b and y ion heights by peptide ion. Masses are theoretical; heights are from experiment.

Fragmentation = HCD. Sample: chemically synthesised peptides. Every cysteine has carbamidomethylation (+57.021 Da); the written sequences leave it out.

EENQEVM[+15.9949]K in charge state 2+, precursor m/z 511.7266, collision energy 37
147.113 60 y1
259.092 7 b2
294.148 100 y2
393.217 61 y3
522.259 38 y4
650.318 7 y5
764.361 25 y6

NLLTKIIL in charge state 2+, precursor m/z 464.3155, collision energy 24
132.102 23 y1
228.134 59 b2
245.186 8 y2
341.218 20 b3
342.226 5 b6^2
350.752 1 y6^2
358.270 1 y3
398.768 4 b7^2
407.294 4 y7^2
442.266 3 b4
486.365 6 y4
587.413 48 y5
683.445 27 b6
700.497 100 y6
796.529 25 b7
813.581 2 y7

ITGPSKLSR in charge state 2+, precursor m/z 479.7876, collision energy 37
175.119 24 y1
215.139 11 b2
262.151 10 y2
295.685 4 y5^2
344.211 56 y6^2
372.722 71 y7^2
375.235 23 y3
423.246 51 y8^2
503.330 20 y4
584.340 3 b6
590.362 47 y5
687.415 37 y6
744.436 100 y7
784.456 2 b8
845.484 58 y8

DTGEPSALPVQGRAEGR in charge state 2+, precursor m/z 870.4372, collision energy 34
175.119 7 y1
217.082 5 b2
232.140 22 y2
274.103 3 b3
361.183 1 y3
403.146 5 b4
432.220 5 y4
485.265 12 y9^2
541.807 6 y10^2
577.325 5 y11^2
587.231 1 b6
620.841 1 y12^2
645.343 2 y6
658.268 3 b7
669.368 95 y13^2
733.889 2 y14^2
762.400 7 y15^2
771.352 3 b8
773.401 2 y7
812.924 100 y16^2
872.470 1 y8
969.522 16 y9
1082.607 3 y10
1153.644 1 y11
1240.676 2 y12
1308.654 2 b13
1337.728 7 y13
1508.734 6 b15
1565.755 1 b16

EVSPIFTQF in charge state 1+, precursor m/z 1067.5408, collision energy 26
166.086 1 y1
229.118 1 b2
294.145 15 y2
316.150 4 b3
395.193 17 y3
413.203 6 b4
526.287 24 b5
542.261 27 y4
655.345 17 y5
673.356 41 b6
752.398 100 y6
774.403 29 b7
839.430 40 y7
902.462 20 b8